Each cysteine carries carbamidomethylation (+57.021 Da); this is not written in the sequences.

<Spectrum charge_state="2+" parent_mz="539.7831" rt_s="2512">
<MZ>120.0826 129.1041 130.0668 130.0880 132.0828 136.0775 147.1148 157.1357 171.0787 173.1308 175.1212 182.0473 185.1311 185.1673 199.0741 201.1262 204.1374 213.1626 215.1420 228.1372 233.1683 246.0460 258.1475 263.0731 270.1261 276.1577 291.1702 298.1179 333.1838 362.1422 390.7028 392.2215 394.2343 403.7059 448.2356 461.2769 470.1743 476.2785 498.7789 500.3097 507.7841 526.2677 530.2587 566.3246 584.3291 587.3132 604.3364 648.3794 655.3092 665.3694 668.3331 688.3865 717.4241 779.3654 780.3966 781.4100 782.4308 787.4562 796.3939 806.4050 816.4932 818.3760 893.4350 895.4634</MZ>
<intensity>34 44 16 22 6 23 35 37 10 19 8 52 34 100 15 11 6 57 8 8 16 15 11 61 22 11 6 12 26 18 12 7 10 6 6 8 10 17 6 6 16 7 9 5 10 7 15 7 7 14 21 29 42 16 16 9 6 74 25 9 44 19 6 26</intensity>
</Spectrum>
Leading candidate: DM[+15.9949]VLQSLEK
Conf.: 0.99
Alternative assignments: none
Mods: oxidation on M2
Calculated mass: 1077.5376 Da
Explained intensity: 28%
Backbone bonds with an ion: 6 of 8
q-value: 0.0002
Residues whose order the peaks leave open: D1-M2, S6-L7
What each peak is:
y1-H2O 129.1041
y1-NH3 130.0880
y1 147.1148
b2-CH4SO 199.0741
y2-H2O 258.1475
b2 263.0731
y2 276.1577
b3 362.1422
y4 476.2785
precursor-CH4SO^2 507.7841
y5-NH3 587.3132
y5 604.3364
y6 717.4241
y7 816.4932
Likely also present: ALVQEFTGSK, charge 2, m/z 540.30; its peaks: b2 185.1311, y3 291.1702, y4 392.2215, y6 668.3331, y7 796.3939, y8 895.4634

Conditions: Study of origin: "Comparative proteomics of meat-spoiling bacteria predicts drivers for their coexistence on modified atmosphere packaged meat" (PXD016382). Digestion enzyme: trypsin. Measured on Q Exactive HF-X (HCD).